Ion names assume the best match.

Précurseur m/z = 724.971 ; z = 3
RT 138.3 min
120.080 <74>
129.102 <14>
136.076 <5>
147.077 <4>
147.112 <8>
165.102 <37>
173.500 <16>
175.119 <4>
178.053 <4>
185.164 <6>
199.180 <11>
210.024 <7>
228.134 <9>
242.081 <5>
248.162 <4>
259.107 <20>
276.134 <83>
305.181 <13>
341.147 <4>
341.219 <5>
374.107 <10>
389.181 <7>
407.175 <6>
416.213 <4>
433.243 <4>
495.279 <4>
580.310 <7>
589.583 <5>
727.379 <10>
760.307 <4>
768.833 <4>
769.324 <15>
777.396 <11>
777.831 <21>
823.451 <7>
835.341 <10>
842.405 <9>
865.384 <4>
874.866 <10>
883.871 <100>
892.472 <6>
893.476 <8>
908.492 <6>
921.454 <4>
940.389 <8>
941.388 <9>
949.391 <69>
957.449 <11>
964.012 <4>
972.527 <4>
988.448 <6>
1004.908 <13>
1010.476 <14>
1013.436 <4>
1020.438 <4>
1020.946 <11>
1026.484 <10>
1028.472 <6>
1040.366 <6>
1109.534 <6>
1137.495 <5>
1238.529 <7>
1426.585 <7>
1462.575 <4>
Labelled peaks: none
Leading candidate: no reliable match

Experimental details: This one is from Mus musculus. The study asks why tumor-associated macrophages cross-present antigens poorly, linking this to hyperactive lysosomal cysteine protease activity, and tests a lysosome-targeted DNA nanodevice (E64-DNA) that inhibits these proteases in mouse tumor models. Proteomics compared whole-cell lysates of M1 and M2 bone marrow-derived macrophages and sorted M1-like and M2-like tumor-associated macrophages. The digest was prepared with trypsin. Instrument = Orbitrap Fusion Lumos; fragmentation = HCD.